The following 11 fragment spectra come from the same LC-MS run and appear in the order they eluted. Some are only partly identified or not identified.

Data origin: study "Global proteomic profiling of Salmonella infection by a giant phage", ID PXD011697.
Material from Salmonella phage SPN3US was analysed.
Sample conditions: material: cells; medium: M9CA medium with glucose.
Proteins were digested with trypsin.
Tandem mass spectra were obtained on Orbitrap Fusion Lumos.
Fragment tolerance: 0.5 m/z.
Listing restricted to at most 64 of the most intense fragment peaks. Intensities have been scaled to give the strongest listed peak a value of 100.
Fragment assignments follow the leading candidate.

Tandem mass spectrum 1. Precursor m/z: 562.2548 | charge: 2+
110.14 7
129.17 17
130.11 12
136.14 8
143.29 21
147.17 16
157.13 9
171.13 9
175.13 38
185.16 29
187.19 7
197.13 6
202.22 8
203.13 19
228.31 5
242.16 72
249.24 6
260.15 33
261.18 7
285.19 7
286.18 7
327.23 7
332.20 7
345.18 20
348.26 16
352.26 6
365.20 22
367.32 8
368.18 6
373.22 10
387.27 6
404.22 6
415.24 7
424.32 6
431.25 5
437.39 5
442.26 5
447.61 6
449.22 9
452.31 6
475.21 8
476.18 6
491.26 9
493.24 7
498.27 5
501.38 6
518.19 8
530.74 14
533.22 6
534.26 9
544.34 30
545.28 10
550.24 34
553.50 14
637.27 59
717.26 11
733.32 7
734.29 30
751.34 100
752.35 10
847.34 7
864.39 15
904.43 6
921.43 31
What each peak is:
y1 +K	147.17
y2 +W[Dioxidation]	365.20
y3 +Q	493.24
y4 +G	550.24
y5 +S	637.27
y6 +N	751.34
y7 +L	864.39
y8 +G	921.43
b2 +DS	203.13
b3 +G	260.15
b4 +L	373.22
y1-H2O	129.17
y2-NH3	348.26
y3-H2O	475.21
y4-NH3	533.22
y6-H2O	733.32
y6-NH3	734.29
y6-H2O++	367.32
y7-NH3	847.34
y8-NH3	904.43
b2-H2O	185.16
b3-H2O	242.16
a2	175.13
a4	345.18
precursor-H2O++	553.50
y6 iso1	752.35
Interpretation: DSGLNSGQW[Dioxidation]K, probability 90%
PTMs: dioxidation on W9
Share of listed intensity explained: 67%

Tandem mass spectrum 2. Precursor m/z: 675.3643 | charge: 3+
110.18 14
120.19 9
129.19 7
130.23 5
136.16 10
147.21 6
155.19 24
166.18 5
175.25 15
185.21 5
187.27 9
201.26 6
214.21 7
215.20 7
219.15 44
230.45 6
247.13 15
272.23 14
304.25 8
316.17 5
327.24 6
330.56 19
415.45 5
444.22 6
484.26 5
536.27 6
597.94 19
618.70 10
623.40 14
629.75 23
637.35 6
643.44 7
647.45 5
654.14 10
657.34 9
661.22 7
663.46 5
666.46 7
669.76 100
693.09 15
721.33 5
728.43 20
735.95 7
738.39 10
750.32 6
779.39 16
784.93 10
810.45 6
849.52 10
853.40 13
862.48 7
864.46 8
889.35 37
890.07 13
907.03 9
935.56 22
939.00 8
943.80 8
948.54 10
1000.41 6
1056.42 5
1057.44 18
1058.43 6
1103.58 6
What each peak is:
y1 +R	175.25
y2 +E	304.25
y11++	657.34
y12++ +A	693.09
y13++ +A	728.43
y14++ +I	784.93
y15++ +E	849.52
y16++ +D	907.03
y17++ +G	935.56
b1 +[Delta:H(2)C(2)]-K	155.19
b3 +GD	327.24
b8	810.45
b6-NH3	623.40
precursor-H2O+++	669.76
Interpretation: [Delta:H(2)C(2)]-KGDEIAAVVLQVDAERER, probability 85%
PTMs: an acetaldehyde adduct on the N-terminus
Share of listed intensity explained: 35%

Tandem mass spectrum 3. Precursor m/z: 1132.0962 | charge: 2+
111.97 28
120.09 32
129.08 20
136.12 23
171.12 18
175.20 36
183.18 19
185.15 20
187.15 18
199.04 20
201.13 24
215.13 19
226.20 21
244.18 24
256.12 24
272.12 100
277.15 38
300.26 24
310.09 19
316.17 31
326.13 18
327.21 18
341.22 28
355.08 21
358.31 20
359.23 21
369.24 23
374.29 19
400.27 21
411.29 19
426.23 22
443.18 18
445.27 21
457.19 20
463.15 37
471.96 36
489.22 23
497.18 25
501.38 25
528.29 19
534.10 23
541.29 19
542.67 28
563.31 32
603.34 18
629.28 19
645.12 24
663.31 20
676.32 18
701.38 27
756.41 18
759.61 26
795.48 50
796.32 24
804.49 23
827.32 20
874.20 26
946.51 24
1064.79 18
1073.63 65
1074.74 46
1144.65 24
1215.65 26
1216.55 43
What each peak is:
y2 +PK	244.18
y3 +R	400.27
y5 +GA	528.29
y6 +T	629.28
y10	1073.63
y11 +A	1144.65
y12 +A	1215.65
b2 +LS	201.13
b4 +FD	463.15
y1-H2O	129.08
y2-H2O	226.20
y8-H2O	795.48
b2-H2O	183.18
b4-H2O	445.27
imm(F)	120.09
imm(Y)	136.12
y8-H2O iso1	796.32
y10 iso1	1074.74
Interpretation: LSFDINEDIAAPYIATGARPK via the M+1 peak, probability 99%
PTMs: none
Share of listed intensity explained: 31%

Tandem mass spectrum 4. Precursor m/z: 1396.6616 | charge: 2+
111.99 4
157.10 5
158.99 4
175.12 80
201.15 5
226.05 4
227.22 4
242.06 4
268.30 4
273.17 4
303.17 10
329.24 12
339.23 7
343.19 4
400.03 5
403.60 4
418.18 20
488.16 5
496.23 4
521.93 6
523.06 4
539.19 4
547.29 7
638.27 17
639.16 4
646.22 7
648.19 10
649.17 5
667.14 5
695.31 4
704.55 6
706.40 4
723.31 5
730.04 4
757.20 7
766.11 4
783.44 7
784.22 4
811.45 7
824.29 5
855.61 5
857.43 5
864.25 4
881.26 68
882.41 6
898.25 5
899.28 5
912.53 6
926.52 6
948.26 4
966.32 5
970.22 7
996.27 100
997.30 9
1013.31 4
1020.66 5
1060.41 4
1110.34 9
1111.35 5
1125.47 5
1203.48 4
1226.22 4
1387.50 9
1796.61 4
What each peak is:
y1 +R	175.12
y3 +KD	418.18
y4 +E	547.29
y5 +T	648.19
y6 +Y	811.45
y7 +T	912.53
y10 +GSF	1203.48
b4	638.27
b6 +QD	881.26
b7 +D	996.27
b8 +N	1110.34
y1-H2O	157.10
y2-NH3	273.17
b2-NH3	329.24
b6-NH3	864.25
precursor-H2O++	1387.50
b4 iso1	639.16
y5 iso1	649.17
b6 iso1	882.41
b7 iso1	997.30
b8 iso1	1111.35
Interpretation: [Delta:H(2)C(2)]-YRYEQDDNPLGVIGSFTYTEKDR, probability 85%
PTMs: an acetaldehyde adduct on the N-terminus
Share of listed intensity explained: 64%

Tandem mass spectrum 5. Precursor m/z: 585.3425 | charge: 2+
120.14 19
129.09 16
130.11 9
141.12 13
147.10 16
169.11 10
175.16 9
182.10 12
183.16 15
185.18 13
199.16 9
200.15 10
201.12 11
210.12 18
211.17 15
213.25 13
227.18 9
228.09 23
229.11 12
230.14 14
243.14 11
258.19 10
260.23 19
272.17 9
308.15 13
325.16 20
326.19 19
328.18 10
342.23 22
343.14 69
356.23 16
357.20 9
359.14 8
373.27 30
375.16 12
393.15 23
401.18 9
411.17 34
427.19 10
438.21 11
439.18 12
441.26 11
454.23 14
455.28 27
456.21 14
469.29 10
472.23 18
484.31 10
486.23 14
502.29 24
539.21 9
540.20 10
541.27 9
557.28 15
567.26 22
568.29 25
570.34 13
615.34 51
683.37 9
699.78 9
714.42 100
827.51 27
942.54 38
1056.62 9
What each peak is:
y1 +K	147.10
y2 +L	260.23
y3 +L	373.27
y4 +E	502.29
y5 +I	615.34
y5++	308.15
y6 +V	714.42
y7 +I	827.51
y8 +D	942.54
y9 +N	1056.62
b2 +[Acetyl]-AN	228.09
b3 +D	343.14
b4 +I	456.21
y1-H2O	129.09
y2-NH3	243.14
y3-NH3	356.23
y4-H2O	484.31
b2-H2O	210.12
b3-H2O	325.16
b4-H2O	438.21
b4-NH3	439.18
a2	200.15
Interpretation: [Acetyl]-ANDIVIELLK, probability 50%

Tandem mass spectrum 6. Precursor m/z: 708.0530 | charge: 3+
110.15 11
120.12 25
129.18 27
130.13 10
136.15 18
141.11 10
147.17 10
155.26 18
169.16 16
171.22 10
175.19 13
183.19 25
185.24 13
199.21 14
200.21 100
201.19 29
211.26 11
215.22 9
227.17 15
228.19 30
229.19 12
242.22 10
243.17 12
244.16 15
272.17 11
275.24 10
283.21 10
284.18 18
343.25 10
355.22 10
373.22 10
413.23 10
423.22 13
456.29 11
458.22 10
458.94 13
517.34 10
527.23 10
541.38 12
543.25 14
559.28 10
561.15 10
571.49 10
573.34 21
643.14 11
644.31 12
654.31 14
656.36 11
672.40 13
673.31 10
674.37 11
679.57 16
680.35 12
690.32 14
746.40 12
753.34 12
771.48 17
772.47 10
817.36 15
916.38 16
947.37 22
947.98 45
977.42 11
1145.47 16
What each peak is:
y1 +R	175.19
y2 +P	272.17
y4 +GE	458.22
y5 +T	559.28
y6 +L	672.40
y7 +V	771.48
b2 +PL	211.26
y6-H2O	654.31
a2	183.19
y18-H2O++ or y18-NH3++	947.98
y7 iso1	772.47
Interpretation: PLAAALC[Carbamidomethyl]LGQNEIVLTGEPR, probability 35%; else PTITQLLPLPASEDDDLKR, probability 30%

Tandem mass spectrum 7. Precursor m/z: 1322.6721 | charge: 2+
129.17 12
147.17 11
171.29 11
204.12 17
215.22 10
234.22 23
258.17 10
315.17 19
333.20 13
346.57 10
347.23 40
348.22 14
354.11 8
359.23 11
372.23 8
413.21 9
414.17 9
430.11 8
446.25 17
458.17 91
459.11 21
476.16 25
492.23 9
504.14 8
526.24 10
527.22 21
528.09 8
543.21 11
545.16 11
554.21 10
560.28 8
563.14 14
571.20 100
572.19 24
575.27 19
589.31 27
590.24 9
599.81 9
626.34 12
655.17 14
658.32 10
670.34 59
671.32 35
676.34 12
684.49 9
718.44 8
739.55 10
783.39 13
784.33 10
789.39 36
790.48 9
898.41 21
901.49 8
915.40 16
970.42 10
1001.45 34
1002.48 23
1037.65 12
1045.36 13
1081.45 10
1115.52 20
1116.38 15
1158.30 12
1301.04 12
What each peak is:
y1 +K	147.17
y2 +S	234.22
y3 +L	347.23
y4 +E	476.16
y5 +L	589.31
y6 +E	718.44
y7 +A	789.39
y9 +PD	1001.45
y10 +N	1115.52
y18++	1037.65
y20++ +QL	1158.30
b2 +[Delta:H(2)C(2)]-TS	215.22
b4 +DQ	458.17
b5 +L	571.20
b6 +V	670.34
b7 +L	783.39
b8 +D	898.41
b9 +F	1045.36
y1-H2O	129.17
b5-NH3	554.21
a4	430.11
a5	543.21
b4 iso1	459.11
b5 iso1	572.19
y5 iso1	590.24
y7 iso1	790.48
y9 iso1	1002.48
y10 iso1	1116.38
Interpretation: [Delta:H(2)C(2)]-TSDQLVLDFINEKNPDAELELSK, probability 90%
PTMs: an acetaldehyde adduct on the N-terminus
Share of listed intensity explained: 61%

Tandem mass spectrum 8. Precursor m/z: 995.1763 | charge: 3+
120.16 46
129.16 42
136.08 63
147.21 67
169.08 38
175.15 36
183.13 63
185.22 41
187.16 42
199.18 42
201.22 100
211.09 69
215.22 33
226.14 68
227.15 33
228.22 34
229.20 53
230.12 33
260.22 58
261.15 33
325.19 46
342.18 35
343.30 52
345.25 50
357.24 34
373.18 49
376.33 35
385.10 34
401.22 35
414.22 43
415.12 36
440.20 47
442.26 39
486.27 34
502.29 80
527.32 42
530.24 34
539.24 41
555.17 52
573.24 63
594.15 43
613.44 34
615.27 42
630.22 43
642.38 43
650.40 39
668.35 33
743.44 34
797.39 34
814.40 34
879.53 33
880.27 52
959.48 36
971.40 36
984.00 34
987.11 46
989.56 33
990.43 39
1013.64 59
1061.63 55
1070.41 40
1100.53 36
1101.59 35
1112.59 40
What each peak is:
y1 +K	147.21
y2 +L	260.22
y3 +I	373.18
y4 +E	502.29
y5 +A	573.24
y9	1013.64
y10 +S	1100.53
b2 +[Acetyl]-SV	229.20
b11++	650.40
y1-H2O	129.16
a2	201.22
b3 or b6++	343.30
y7 or b7	814.40
precursor-H2O+++	989.56
Interpretation: [Acetyl]-SVNDVKEDEQILDIGDASAQQLAEILK, probability 35%

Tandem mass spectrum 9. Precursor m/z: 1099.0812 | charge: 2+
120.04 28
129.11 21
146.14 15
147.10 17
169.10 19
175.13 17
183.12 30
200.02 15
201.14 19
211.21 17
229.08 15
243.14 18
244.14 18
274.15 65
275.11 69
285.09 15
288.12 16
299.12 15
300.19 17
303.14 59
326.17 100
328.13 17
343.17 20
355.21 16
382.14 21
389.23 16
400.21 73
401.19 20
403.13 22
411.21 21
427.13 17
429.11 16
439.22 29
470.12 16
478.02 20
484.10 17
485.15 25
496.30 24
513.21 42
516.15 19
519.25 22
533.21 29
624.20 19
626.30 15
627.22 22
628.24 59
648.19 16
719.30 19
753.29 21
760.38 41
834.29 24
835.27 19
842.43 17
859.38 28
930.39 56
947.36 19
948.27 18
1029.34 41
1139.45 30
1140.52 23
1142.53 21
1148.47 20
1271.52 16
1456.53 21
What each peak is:
y1 +R	175.13
y2 +V	274.15
y3 +D	389.23
y5 +GS	533.21
y7 +NL	760.38
y8 +V	859.38
y9 +A	930.39
y10 +V	1029.34
y11 +I	1142.53
y12 +E	1271.52
b2 +[Delta:H(2)C(2)]-EF	303.14
b3 +P	400.21
b4 +I	513.21
b5 +D	628.24
y5-NH3	516.15
y8-NH3	842.43
b2-H2O	285.09
b3-H2O	382.14
a2	275.11
a4	485.15
imm(F)	120.04
b3 iso1	401.19
Interpretation: [Delta:H(2)C(2)]-EFPIDLGQEIVAVNLGSDVR, probability 90%
PTMs: an acetaldehyde adduct on the N-terminus
Share of listed intensity explained: 46%

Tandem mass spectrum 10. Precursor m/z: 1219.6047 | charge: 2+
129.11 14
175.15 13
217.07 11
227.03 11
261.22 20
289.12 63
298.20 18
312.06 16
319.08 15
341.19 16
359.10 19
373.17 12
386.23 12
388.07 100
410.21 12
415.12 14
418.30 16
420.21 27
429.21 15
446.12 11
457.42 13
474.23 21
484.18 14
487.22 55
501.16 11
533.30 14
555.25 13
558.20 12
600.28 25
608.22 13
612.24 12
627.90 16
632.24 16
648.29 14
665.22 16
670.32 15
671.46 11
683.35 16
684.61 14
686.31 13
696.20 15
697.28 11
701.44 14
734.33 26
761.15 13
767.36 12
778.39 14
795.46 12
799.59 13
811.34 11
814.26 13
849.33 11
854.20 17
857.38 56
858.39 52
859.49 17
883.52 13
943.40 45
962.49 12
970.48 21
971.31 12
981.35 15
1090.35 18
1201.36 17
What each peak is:
y3 +GDK	319.08
y4 +T	420.21
y5 +I	533.30
y7 +SN	734.33
y8 +D	849.33
y9 +L	962.49
y10 +Q	1090.35
b2 +[Delta:H(2)C(2)]-DF	289.12
b3 +V	388.07
b4 +V	487.22
b5 +L	600.28
b6 +T	701.44
b9 +GNA	943.40
y1-H2O	129.11
b6-H2O	683.35
Interpretation: [Delta:H(2)C(2)]-DFVVLTGNAYLEQLDSNITGDK, probability 90%
PTMs: an acetaldehyde adduct on the N-terminus
Share of listed intensity explained: 37%

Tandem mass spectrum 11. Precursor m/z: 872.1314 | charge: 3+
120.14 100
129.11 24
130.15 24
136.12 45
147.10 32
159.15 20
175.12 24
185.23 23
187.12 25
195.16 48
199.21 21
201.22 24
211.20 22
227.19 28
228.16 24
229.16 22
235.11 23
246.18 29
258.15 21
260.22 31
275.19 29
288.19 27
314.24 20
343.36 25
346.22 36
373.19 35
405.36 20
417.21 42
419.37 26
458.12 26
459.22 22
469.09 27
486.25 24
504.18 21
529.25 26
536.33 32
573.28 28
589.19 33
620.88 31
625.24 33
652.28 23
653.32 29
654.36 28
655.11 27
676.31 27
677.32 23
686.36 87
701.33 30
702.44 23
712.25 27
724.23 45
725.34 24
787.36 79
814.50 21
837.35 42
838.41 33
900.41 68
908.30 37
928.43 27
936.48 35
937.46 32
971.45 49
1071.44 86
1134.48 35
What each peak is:
y1 +K	147.10
y2 +I	260.22
y3 +L	373.19
y3++	187.12
y4 +L	486.25
y5 +S	573.28
y6 +Q	701.33
y7 +I	814.50
b3 +[Delta:H(2)C(2)]-LYN	417.21
b5 +VH	653.32
b6 +A	724.23
b7 +I	837.35
b7++	419.37
b8 +V	936.48
b9++ +A	504.18
y1-H2O	129.11
a2	275.19
imm(F)	120.14
imm(Y)	136.12
b6 iso1	725.34
Interpretation: [Delta:H(2)C(2)]-LYNVHAIVAGEDFTDEIQSLLIK, probability 85%
PTMs: an acetaldehyde adduct on the N-terminus
Share of listed intensity explained: 33%